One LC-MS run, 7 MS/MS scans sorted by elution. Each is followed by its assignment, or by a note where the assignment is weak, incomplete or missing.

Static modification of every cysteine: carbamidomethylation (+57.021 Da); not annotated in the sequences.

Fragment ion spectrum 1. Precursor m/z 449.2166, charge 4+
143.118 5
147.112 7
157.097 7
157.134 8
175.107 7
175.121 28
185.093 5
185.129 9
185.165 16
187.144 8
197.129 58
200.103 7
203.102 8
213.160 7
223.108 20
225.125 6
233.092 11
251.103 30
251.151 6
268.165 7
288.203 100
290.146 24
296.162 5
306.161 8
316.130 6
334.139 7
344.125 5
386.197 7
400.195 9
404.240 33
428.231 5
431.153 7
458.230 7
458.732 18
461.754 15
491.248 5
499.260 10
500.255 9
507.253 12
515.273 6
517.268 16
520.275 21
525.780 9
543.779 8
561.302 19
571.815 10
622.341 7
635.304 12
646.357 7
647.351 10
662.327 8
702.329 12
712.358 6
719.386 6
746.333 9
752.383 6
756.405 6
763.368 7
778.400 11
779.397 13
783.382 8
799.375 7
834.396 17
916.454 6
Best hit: NRLDYHISVQDM(ox)MR
Reliability: moderate
Next best: NRLDYHISVQDMM(ox)R, very low
Localization is not certain.
What each peak is, assuming the first: y1 = 175.121; y2 = 306.161; b4 = 499.260; b5 = 662.327; b6 = 799.375; b6++ = 400.195; b8++ = 500.255; b8-H2O++ = 491.248

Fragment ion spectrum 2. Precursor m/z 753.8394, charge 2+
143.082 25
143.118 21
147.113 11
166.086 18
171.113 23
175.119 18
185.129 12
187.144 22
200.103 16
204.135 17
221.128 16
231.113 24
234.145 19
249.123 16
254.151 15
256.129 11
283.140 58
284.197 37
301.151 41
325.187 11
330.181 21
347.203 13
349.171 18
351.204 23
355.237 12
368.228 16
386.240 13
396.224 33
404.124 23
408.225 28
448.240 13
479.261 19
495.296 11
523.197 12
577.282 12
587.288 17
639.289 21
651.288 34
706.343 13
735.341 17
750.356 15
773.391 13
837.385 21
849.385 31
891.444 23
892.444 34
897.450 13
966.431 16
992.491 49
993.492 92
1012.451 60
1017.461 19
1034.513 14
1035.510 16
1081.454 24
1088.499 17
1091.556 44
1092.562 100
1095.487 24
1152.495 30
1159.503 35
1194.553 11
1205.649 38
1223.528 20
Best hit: FTVM(ox)YNEQMATR
Reliability: very high
Next best: nothing close
What each peak is: y1 = 175.119; y3 = 347.203; y6 = 735.341; y7 = 849.385; y8 = 1012.451; y9 = 1159.503; b2 = 249.123; y9-CH4SO = 1095.487; y10-CH4SO = 1194.553; b2-H2O = 231.113; b3-H2O = 330.181; a2 = 221.128
Probably mixed in: GILAADESVGTM(ox)GNR, 2+, precursor 753.87. Ions: b2 = 171.113; b3 = 284.197; y6 = 651.288; y7 = 750.356; y8 = 837.385; y9 = 966.431; y10 = 1081.454; y11 = 1152.495; y12 = 1223.528

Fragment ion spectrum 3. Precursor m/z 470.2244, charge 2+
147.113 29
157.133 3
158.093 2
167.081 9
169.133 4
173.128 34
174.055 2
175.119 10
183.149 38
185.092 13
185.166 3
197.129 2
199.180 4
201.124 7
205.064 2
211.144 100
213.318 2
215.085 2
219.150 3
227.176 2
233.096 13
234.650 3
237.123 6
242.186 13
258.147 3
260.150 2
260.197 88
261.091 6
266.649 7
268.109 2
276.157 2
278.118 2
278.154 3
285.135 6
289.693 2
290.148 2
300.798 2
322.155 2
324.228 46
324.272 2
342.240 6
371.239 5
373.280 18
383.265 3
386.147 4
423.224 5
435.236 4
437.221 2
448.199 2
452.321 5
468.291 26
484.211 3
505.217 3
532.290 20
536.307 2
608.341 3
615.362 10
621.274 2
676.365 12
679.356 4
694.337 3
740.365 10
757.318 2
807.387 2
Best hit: EMFPLM(ox)R
Reliability: high
Next best: nothing close
What each peak is: y1 = 175.119; y2 = 322.155; y3 = 435.236; y4 = 532.290; y4++ = 266.649; y5 = 679.356; b2 = 261.091; b4 = 505.217; y1-NH3 = 158.093; y3-CH4SO = 371.239; y4-CH4SO = 468.291; y4-CH4SO++ = 234.650; y5-CH4SO = 615.362; a2 = 233.096
Probably mixed in: SLGM(ox)IFEK, 2+, precursor 470.74. Ions: y1 = 147.113; b2 = 201.124; b3 = 258.147; y2 = 276.157; y3 = 423.224; y4 = 536.307; y6 = 740.365

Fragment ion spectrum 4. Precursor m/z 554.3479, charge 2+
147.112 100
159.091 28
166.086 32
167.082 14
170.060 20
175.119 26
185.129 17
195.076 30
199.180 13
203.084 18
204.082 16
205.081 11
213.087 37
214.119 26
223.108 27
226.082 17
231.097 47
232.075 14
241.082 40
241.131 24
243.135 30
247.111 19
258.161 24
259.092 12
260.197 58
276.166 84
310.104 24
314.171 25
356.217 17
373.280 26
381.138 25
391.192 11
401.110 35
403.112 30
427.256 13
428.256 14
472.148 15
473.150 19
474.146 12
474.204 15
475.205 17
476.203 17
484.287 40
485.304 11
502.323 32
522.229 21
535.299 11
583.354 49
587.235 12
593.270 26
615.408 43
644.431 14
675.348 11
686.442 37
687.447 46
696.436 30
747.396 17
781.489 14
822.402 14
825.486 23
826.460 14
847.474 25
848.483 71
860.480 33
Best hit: VNIHAIVTLK
Reliability: very high
Next best: nothing close
What each peak is: y1 = 147.112; y2 = 260.197; y6 = 644.431; y7 = 781.489; b2 = 214.119; b5 = 535.299; b8 = 848.483
Probably mixed in: IRVDVLENQAMDTR, 3+, precursor 553.95. Ions: y1 = 175.119; y2 = 276.166; y3 = 391.192; b4 = 484.287; y4 = 522.229; b5 = 583.354; y5 = 593.270; b6 = 696.436; b7 = 825.486

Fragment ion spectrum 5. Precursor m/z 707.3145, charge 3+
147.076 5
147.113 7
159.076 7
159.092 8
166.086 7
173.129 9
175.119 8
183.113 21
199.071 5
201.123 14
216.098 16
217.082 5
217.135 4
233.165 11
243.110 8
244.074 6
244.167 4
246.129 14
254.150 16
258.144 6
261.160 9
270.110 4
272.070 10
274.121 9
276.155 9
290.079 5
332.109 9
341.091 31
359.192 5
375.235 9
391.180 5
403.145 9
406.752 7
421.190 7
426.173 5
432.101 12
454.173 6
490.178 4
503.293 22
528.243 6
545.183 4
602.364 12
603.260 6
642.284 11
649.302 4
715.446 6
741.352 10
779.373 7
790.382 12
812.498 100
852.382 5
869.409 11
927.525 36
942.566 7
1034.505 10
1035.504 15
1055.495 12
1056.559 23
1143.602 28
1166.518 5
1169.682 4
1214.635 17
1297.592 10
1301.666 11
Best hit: ECCIFINQWQVNHDEK
Reliability: very high
Next best: nothing close
What each peak is: y1 = 147.113; y2 = 276.155; y3 = 391.180; y4 = 528.243; y5 = 642.284; y6 = 741.352; y7 = 869.409; y8 = 1055.495; y10 = 1297.592; y10++ = 649.302; y12++ = 779.373; b2 = 290.079; y2-H2O = 258.144; y7-NH3 = 852.382; y9-NH3 = 1166.518; b2-H2O = 272.070; b3-H2O = 432.101; b4-H2O = 545.183; internal CIF = 421.190; imm(W) = 159.092
Probably mixed in: LSASEDPLVQSLR, 2+, precursor 707.88. Ions: y1 = 175.119; b2 = 201.123; b4 = 359.192; y3 = 375.235; y4 = 503.293; y5 = 602.364; b6 = 603.260; y6 = 715.446; y7 = 812.498; y8 = 927.525; y10 = 1143.602; y11 = 1214.635; y12 = 1301.666

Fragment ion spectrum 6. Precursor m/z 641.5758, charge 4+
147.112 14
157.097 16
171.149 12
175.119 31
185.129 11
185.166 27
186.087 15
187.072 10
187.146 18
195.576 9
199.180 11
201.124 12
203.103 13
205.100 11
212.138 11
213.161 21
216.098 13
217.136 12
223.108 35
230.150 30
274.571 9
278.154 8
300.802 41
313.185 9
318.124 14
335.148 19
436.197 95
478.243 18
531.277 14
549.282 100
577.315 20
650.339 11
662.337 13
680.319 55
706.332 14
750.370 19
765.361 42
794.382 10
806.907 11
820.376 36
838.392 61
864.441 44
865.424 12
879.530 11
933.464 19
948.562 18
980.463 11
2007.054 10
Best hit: TKTEDMLSQLHTNLLGTMLTCR
Reliability: high
Next best: nothing close
What each peak is: y1 = 175.119; y2 = 335.148; y3 = 436.197; y4 = 549.282; y5 = 680.319; y7 = 838.392; b2 = 230.150; b13++ = 750.370; b14++ = 806.907; y2-NH3 = 318.124; y4-H2O = 531.277; y7-H2O = 820.376; y8-H2O = 933.464; y15-NH3++ = 864.441; b2-H2O = 212.138; b3-H2O = 313.185; b3-H2O++ = 157.097; internal LS = 201.124; internal SQ = 216.098

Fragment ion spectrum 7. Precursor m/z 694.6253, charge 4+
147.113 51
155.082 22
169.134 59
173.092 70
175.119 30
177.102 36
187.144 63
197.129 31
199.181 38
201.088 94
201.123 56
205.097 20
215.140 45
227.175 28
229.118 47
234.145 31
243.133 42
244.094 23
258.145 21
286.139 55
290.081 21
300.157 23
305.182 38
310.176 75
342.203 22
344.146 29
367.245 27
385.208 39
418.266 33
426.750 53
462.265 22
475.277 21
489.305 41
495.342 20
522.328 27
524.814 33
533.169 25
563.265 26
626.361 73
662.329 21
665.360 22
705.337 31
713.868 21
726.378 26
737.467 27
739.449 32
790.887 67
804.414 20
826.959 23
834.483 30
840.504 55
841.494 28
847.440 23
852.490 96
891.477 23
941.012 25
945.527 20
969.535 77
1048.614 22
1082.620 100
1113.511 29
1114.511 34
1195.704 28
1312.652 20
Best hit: RPLKLEDPVCENEILETLHAIASK
Reliability: very high
Next best: nothing close
What each peak is: y1 = 147.113; y2 = 234.145; y3 = 305.182; y4 = 418.266; y5 = 489.305; y6 = 626.361; y7 = 739.449; y8 = 840.504; y9 = 969.535; y10 = 1082.620; y11 = 1195.704; b3 = 367.245; b4 = 495.342; b6 = 737.467; b7 = 852.490; b7++ = 426.750; b8++ = 475.277; b9 = 1048.614; b9++ = 524.814; b12++ = 726.378; b13++ = 790.887; b14++ = 847.440; y4-NH3++ = 201.123; b3-H2O++ = 175.119; b7-H2O = 834.483; internal PV-CO = 169.134; internal TL-CO = 187.144; internal PV = 197.129; internal IL-CO = 199.181; internal TL = 215.140; internal IL = 227.175; internal LE = 243.133; internal EN = 244.094; internal CE = 290.081; internal CENE = 533.169

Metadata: The sample comes from Rattus norvegicus. Protein cleavage by trypsin. Note that the data were acquired on Q Exactive with HCD fragmentation.